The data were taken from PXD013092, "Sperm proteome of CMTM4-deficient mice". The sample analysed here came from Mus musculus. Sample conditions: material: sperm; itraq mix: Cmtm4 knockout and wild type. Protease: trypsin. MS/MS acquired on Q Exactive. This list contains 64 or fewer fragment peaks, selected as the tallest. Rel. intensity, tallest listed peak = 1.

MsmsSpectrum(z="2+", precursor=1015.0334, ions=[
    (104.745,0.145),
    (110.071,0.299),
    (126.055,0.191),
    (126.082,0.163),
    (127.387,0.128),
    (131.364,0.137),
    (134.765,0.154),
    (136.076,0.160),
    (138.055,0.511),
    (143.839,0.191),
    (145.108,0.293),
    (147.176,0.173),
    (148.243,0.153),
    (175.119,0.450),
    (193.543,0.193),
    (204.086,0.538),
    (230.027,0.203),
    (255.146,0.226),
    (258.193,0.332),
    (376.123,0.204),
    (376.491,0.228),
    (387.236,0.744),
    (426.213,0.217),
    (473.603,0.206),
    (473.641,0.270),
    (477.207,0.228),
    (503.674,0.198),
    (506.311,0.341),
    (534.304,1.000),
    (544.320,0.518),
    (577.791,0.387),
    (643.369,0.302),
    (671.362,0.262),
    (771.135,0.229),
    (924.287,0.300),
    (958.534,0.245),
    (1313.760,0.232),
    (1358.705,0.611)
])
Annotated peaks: 175.119 = y1 +R | 544.320 = y4 +QLQ | 958.534 = y8 | 1358.705 = y12 | 258.193 = b1 +(itraq4)-L | 387.236 = b2 +E | 534.304 = b3 +F | 671.362 = b4 +H | 577.791 = b9-H2O(2+) | 506.311 = a3 | 643.369 = a4 | 110.071 = immonium H | 145.108 = whole tag
Likeliest peptide: (itraq4)-LEFHGSQQTLAEQLQR
Reliability: 90%
Formula: C85[13C]3H141N26[15N]O28
Bond coverage: 7 of 15
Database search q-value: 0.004
From protein: Probable D-lactate dehydrogenase, mitochondrial (Ldhd, Q7TNG8)
Location: 303-318
Species: Mus musculus